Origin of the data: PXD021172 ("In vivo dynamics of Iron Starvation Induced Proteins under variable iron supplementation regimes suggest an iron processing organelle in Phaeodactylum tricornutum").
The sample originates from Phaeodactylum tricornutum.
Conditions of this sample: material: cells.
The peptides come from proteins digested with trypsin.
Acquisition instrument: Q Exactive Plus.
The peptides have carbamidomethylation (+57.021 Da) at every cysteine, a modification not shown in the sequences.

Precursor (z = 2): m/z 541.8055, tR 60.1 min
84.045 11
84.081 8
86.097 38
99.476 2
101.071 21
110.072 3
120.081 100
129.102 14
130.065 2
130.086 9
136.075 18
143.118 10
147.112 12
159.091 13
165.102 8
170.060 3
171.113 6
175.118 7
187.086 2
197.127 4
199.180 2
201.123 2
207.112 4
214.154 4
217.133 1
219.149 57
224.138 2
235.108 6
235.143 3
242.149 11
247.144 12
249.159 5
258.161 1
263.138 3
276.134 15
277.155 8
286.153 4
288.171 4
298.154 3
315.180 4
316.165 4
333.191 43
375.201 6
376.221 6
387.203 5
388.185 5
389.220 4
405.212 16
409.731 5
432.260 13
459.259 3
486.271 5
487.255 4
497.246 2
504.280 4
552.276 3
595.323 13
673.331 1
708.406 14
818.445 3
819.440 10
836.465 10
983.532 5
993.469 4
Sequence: VFQLYVWK (very strong)
Elemental formula: C56H79N11O11; Precursor error: +0.4 ppm; Share of listed intensity explained: 83%; Bonds covered: 7 of 7; Protein's organism: Phaeodactylum tricornutum; Order not shown by the fragments: none
Fragment assignments:
120.08  F immonium
219.15  a2
333.19  y2
86.10  L/I immonium
101.07  Q immonium
136.08  Y immonium
405.21  int. QLY
276.13  int. FQ
129.10  y1-H2O
708.41  y5
432.26  y3
159.09  W immonium
595.32  y4
147.11  y1
247.14  b2
84.05  Q-NH3 immonium
242.15  int. QL
836.47  y6
819.44  y6-NH3
130.09  y1-NH3
84.08  K-NH3 immonium
277.16  int. LY
375.20  b3
376.22  int. LYV
249.16  int. LY-CO
983.53  y7
504.28  int. QLYV
316.17  y2-NH3
389.22  int. FQL
214.15  int. QL-CO
286.15  int. VW
315.18  y2-H2O
263.14  int. YV
235.14  int. YV-CO
552.28  int. FQLY
258.16  int. VW-CO